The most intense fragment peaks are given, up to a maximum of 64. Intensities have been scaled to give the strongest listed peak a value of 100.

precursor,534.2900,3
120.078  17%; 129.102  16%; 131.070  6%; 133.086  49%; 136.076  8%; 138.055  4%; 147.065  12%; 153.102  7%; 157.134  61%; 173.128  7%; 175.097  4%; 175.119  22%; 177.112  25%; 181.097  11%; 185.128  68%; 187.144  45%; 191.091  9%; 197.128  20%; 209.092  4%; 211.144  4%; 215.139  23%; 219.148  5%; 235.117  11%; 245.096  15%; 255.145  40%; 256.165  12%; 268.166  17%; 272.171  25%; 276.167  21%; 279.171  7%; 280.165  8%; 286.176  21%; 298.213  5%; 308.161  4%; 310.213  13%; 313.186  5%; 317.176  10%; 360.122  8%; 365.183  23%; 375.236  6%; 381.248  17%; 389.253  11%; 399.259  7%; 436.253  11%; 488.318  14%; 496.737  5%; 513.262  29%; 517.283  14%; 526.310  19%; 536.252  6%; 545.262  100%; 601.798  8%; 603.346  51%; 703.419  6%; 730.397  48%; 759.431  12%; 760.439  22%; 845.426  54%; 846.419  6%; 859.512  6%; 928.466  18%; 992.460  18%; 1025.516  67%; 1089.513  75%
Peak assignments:
| m/z | ion |
|---|---|
| 175.119 | y_1 +R |
| 276.167 | y_2 +T |
| 389.253 | y_3 +L |
| 526.310 | y_4 +H |
| 730.397 | y_6 +GF |
| 845.426 | y_7 +D |
| 992.460 | y_8 +M(+15.99) |
| 496.737 | y_8(2+) |
| 1089.513 | y_9 +P |
| 545.262 | y_9(2+) |
| 601.798 | y_10(2+) +L |
| 185.128 | b_2 +IA |
| 298.213 | b_3 +I |
| 399.259 | b_4 +T |
| 255.145 | y_4-NH3(2+) |
| 928.466 | y_8-CH4SO |
| 1025.516 | y_9-CH4SO |
| 513.262 | y_9-CH4SO(2+) |
| 536.252 | y_9-H2O(2+) |
| 381.248 | b_4-H2O |
| 157.134 | a_2 |
| 187.144 | internal IT-CO |
| 197.128 | internal IT-H2O |
| 211.144 | internal LP |
| 215.139 | internal IT |
| 245.096 | internal PM(+15.99) |
| 268.166 | internal AIT-H2O |
| 286.176 | internal AIT |
| 360.122 | internal PM(+15.99)D |
| 120.078 | imm(F) |
Peptide candidates:
  IAITLPM(+15.99)DGFHLTR | high
PTMs: oxidation on M7 | Formula: C72H117N19O20S | Error: +2.4 ppm | Share of listed intensity explained: 67% | Backbone bonds with an ion: 11 of 13 | Protein's organism: Sordaria macrospora | Precursor neutral mass: 1599.848 Da | Order not fixed by the main ion series: I1-A2, G9-F10

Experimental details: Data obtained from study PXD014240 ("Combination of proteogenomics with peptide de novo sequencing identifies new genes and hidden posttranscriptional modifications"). Species sampled: Sordaria macrospora. The sample: strain: R19027 (wild type); genotype: wild type; genome: PRJNA391581; material: mycelium; time: 7 days; medium: BMM liquid medium; method: trypsin digestion, pH 8. Proteins were digested with trypsin.